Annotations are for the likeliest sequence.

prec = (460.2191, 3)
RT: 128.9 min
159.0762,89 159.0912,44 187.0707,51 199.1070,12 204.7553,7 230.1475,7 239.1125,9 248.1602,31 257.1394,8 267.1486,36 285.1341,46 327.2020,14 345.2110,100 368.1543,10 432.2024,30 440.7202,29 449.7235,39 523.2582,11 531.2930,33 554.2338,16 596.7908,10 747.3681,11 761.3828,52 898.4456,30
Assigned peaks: no assignments
Suggested sequence: no confident match
Precursor neutral mass: 1377.635 Da

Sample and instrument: Conditions of this sample: organism: Trichodesmium; material: colonies of mixed morphology; setting: open ocean surface, subtropical Atlantic; extract: SDS protein extract, tryptic digest. Digest: trypsin. Instrument of acquisition: Q Exactive HF.